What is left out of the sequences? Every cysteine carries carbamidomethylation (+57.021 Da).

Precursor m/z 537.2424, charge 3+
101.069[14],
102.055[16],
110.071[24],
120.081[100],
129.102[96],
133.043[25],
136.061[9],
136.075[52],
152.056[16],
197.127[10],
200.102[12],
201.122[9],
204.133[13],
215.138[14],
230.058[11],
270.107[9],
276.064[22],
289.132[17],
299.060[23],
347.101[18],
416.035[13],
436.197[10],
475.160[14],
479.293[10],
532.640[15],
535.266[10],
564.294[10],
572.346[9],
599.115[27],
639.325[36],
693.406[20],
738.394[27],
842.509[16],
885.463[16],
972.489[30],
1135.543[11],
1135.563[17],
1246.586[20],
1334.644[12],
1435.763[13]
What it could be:
  CDAQYSFVCKFKG, probability 0.99
Mods: only the fixed ones | Molecular formula: C71H104N18O21S2 | Calculated monoisotopic mass: 1608.7065 Da | Backbone bonds with an ion: 9 of 12 | Protein's organism: Mus musculus | Order not shown by the fragments: C1-D2, K10-F11, K12-G13
Fragment matches:
- 101.069: Q immonium
- 120.081: F immonium
- 133.043: a1
- 136.075: Y immonium
- 200.102: int(AQ)
- 204.133: y2
- 276.064: b2
- 289.132: int(CK)
- 347.101: b3
- 436.197: int(CKF)
- 475.160: b4
- 479.293: y4
- 535.266: int(FVCK)
- 564.294: int(CKFK)
- 639.325: y5
- 738.394: y6
- 885.463: y7
- 972.489: y8
- 1135.563: y9
- 1246.586: y10-NH3
- 1334.644: y11

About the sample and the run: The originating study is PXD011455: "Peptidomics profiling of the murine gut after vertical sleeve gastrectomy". Derived from Mus musculus. Conditions of this sample: extract: 80% acetonitrile supernatant, HLB solid phase extraction, reduced and alkylated peptides. The experiment did not involve protease digestion of the sample. Analysis was carried out on Q Exactive.